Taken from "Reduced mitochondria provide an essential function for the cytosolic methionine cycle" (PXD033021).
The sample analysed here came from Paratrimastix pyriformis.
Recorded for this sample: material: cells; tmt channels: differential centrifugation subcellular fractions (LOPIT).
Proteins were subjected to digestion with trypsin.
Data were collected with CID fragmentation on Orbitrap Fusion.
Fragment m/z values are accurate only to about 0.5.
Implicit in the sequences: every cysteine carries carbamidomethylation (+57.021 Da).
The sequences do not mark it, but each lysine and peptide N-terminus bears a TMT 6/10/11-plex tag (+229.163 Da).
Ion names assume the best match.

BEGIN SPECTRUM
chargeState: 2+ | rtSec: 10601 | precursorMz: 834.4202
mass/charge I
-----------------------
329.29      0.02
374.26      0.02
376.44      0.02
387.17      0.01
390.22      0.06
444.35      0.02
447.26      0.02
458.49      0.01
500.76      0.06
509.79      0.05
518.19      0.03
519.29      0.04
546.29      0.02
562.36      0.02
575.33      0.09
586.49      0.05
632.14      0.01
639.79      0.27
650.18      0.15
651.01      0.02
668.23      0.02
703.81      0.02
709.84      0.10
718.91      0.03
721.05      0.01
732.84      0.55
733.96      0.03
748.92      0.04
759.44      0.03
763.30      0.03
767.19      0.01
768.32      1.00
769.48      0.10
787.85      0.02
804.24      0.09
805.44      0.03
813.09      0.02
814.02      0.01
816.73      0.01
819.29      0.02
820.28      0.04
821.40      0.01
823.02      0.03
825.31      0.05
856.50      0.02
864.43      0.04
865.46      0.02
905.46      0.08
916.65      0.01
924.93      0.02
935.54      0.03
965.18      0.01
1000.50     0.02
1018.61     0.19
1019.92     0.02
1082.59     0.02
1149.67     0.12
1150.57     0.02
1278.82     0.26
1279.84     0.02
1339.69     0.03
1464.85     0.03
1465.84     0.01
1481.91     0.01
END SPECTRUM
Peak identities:
390.22  y_3 +WAN
519.29  y_4 +E
650.18  y_5 +M
763.30  y_6 +I
864.43  y_7 +T
935.54  y_8 +A
1082.59  y_9 +F
1339.69  y_12 +EGA
329.29  b_1 +V
586.49  b_4 +EGA
804.24  b_6 +FA
905.46  b_7 +T
1018.61  b_8 +I
1149.67  b_9 +M
1278.82  b_10 +E
1464.85  b_11 +W
651.01  y_5 isotope
805.44  b_6 isotope
865.46  y_7 isotope
1150.57  b_9 isotope
1279.84  b_10 isotope
1465.84  b_11 isotope
First choice: VEGAFATIMEWAN (confident, 99%)
Chemical formula: C73[13C]4H115N16[15N]O22S | Theoretical neutral mass: 1666.8228 Da | Error: +1.8 ppm | Intensity explained: 32% | Backbone bonds with an ion: 9 of 12 | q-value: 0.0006 | Source protein: Pyruvate, phosphate dikinase (PPDK, A0SNX6) | Species: Paratrimastix pyriformis | Measured neutral mass: 1666.826 Da